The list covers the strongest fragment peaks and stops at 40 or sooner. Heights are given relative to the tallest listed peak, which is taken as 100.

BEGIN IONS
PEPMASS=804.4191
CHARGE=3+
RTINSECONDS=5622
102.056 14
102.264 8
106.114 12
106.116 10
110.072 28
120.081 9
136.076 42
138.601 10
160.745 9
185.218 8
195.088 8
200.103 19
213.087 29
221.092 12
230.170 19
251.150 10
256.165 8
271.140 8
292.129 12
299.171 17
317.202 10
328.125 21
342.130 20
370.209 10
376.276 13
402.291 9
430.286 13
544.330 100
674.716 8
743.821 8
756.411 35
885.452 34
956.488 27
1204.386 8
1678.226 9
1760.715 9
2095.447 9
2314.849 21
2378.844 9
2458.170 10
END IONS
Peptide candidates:
  [TMT6plex]-SINPDEAVAYGAAVQAAILHGD: 90%
Calculated mass: 2410.2331 Da; Mass error: +1.0 ppm; Bond coverage: 7 of 21; Precursor neutral mass: 2410.235 Da
Peak identities:
102.056: imm E
110.072: imm H
136.076: imm Y
195.088: int HG
200.103: int QA
213.087: int PD
221.092: int YG
230.170: intact tag
251.150: int LH
256.165: int AAI
271.140: int QAA
292.129: int AYG
299.171: int AVQ
317.202: b(1)
328.125: y(3)
342.130: int PDE
370.209: int AAVQ
402.291: a(2)
430.286: b(2)
544.330: b(3)
756.411: b(5)
885.452: b(6)
956.488: b(7)

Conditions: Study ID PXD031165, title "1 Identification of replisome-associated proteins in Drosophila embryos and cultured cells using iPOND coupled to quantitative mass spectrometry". The sample was taken from Drosophila melanogaster. The sample: material: whole embryos; time: 3-5 h after egg laying (post-MZT); extract: iPOND streptavidin pull-down of EdU-labelled nascent chromatin; multiplexed conditions: EdU pulse and thymidine chase replicates. Cleavage enzyme: trypsin. Fragmentation was carried out by HCD.